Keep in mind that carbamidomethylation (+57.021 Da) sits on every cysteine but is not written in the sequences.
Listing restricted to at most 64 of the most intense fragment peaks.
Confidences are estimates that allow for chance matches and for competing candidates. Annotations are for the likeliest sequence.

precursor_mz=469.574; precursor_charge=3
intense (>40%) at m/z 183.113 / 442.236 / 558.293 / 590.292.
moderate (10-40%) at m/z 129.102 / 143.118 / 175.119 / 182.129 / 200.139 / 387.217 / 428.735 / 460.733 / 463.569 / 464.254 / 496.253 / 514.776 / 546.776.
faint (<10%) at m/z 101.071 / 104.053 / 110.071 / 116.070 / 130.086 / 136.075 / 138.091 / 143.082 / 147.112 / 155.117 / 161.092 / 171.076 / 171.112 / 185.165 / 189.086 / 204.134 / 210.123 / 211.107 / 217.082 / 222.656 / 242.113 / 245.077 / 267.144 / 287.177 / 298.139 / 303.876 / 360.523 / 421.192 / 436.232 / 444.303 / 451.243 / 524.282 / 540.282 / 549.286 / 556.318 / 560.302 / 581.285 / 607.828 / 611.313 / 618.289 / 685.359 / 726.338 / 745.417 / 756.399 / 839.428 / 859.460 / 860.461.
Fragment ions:
175.119 → y1+
444.303 → y3+
222.656 → y3++
287.177 → y4++
387.217 → y6++
460.733 → y7++
496.253 → y8++
546.776 → y9++
590.292 → y10++
556.318 → y4-NH3+
685.359 → y5-NH3+
756.399 → y6-NH3+
428.735 → y7-CH4SO++
464.254 → y8-CH4SO++
514.776 → y9-CH4SO++
558.293 → y10-CH4SO++
581.285 → y10-H2O++
210.123 → b2-H2O+
211.107 → b2-NH3+
298.139 → b3-NH3+
101.071 → a1+
200.139 → a2+
463.569 → precursor-H2O+++
104.053 → M immonium
Candidate: QVSTAM[+15.9949]AEEIRR (very high, 99%)
Modifications: oxidation on M6
Chemical formula: C56H99N19O21S
Bonds covered: 8 of 11
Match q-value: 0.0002
Protein match: Mitofusin-2 (MFN2, O95140)
Organism: Homo sapiens
Measured neutral mass: 1405.700 Da
Residues whose order the peaks leave open: Q1-V2, A7-E8, I10-R11

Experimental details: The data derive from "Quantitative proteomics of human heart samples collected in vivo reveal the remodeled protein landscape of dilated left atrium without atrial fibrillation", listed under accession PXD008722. The origin of the sample is Homo sapiens. Sample details: material: right atrium biopsy; clinical group: mitral valve regurgitation; fraction: 11. Proteolysis was carried out with trypsin. Peptides were fragmented with HCD and the spectra were recorded on Q Exactive.